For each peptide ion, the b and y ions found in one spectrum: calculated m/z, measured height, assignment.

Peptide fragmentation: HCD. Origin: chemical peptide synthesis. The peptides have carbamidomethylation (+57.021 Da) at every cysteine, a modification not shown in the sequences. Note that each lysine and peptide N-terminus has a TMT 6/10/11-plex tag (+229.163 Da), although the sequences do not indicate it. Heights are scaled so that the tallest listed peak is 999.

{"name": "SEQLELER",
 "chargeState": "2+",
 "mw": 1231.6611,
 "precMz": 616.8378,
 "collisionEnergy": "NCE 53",
 "m_z": [175.119, 304.162, 317.202, 417.246, 446.245, 574.303, 687.387, 787.431, 816.430],
 "int": [999, 80, 240, 120, 460, 539, 100, 20, 50],
 "ion": ["y1", "y2", "b1", "y3", "b2", "b3", "b4", "y6", "b5"]}

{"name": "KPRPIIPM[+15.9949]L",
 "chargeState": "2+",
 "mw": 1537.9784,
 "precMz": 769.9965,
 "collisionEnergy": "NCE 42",
 "m_z": [132.102, 279.137, 376.190, 469.321, 525.863, 582.405, 587.428, 630.931, 704.449, 840.582, 952.565, 1050.719, 1163.803],
 "int": [22, 163, 337, 130, 597, 423, 999, 206, 22, 54, 43, 109, 141],
 "ion": ["y1", "y2", "y3", "b4^2+", "b5^2+", "b6^2+", "b1", "b7^2+", "b8^2+", "b3", "y8", "b5", "b6"]}

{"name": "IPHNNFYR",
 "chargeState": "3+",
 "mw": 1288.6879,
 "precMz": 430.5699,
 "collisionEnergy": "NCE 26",
 "m_z": [175.119, 243.129, 289.187, 338.182, 343.254, 346.208, 403.230, 440.307, 474.228, 476.764, 485.251, 577.366, 599.294, 713.337, 850.395, 947.448],
 "int": [579, 50, 689, 150, 839, 589, 240, 420, 170, 100, 280, 250, 519, 999, 50, 30],
 "ion": ["y1", "y3^2+", "b3^2+", "y2", "b1", "b4^2+", "b5^2+", "b2", "y7^2+", "b6^2+", "y3", "b3", "y4", "y5", "y6", "y7"]}

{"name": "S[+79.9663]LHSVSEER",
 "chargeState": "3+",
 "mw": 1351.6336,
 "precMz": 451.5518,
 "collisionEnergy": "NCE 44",
 "m_z": [175.119, 304.162, 324.159, 367.675, 397.169, 422.201, 433.204, 510.253, 520.236, 619.305, 647.312, 706.337],
 "int": [999, 899, 240, 50, 410, 30, 100, 20, 719, 320, 10, 519],
 "ion": ["y1", "y2", "b3^2+", "b4^2+", "b1", "y7^2+", "y3", "b2", "y4", "y5", "b3", "y6"]}

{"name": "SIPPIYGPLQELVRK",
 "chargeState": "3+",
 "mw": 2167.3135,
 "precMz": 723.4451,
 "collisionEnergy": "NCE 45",
 "m_z": [317.202, 376.276, 430.286, 527.339, 606.387, 634.898, 716.430, 737.476, 744.529, 772.972, 821.498, 870.024, 873.572, 900.539, 957.561, 1001.630, 1114.715, 1211.767, 1268.789, 1431.852, 1544.936, 1641.989],
 "int": [999, 519, 649, 40, 70, 110, 150, 100, 60, 40, 140, 80, 50, 40, 60, 40, 60, 130, 190, 160, 50, 70],
 "ion": ["b1", "y1", "b2", "b3", "y8^2+", "y9^2+", "y10^2+", "b5", "y4", "y11^2+", "y12^2+", "y13^2+", "y5", "b6", "b7", "y6", "y7", "y8", "y9", "y10", "y11", "y12"]}

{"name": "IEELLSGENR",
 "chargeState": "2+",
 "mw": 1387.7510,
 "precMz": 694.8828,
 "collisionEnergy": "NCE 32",
 "m_z": [175.119, 289.162, 343.254, 472.297, 475.226, 562.258, 601.339, 675.342, 714.424, 788.426, 827.508, 914.540, 917.469, 971.561, 1046.511, 1100.604, 1214.647],
 "int": [420, 999, 490, 370, 100, 180, 480, 210, 649, 360, 589, 300, 340, 170, 709, 659, 270],
 "ion": ["y1", "y2", "b1", "b2", "y4", "y5", "b3", "y6", "b4", "y7", "b5", "b6", "y8", "b7", "y9", "b8", "b9"]}

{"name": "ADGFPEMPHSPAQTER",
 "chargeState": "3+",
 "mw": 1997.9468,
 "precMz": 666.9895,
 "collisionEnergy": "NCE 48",
 "m_z": [175.119, 301.207, 304.162, 405.209, 416.234, 473.256, 533.268, 604.305, 620.324, 701.358, 717.377, 788.390, 846.419, 925.449, 977.460, 1022.501],
 "int": [430, 140, 50, 40, 509, 609, 40, 60, 999, 310, 90, 210, 410, 60, 60, 50],
 "ion": ["y1", "b1", "y2", "y3", "b2", "b3", "y4", "y5", "b4", "y6", "b5", "y7", "b6", "y8", "b7", "y9"]}

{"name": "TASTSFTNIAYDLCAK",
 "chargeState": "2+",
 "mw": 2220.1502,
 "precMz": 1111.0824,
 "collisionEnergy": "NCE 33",
 "m_z": [331.218, 376.276, 402.255, 447.313, 489.287, 590.335, 607.344, 677.367, 720.428, 824.435, 835.455, 925.483, 998.518, 1039.526, 1069.555, 1152.610, 1182.639, 1223.647, 1296.682, 1386.710, 1397.730, 1501.737, 1631.830],
 "int": [420, 629, 519, 509, 400, 360, 559, 490, 999, 410, 320, 280, 410, 699, 699, 380, 130, 310, 140, 120, 200, 230, 110],
 "ion": ["b1", "y1", "b2", "y2", "b3", "b4", "y3", "b5", "y4", "b6", "y5", "b7", "y6", "b8", "y7", "b9", "y8", "b10", "y9", "b11", "y10", "b12", "y12"]}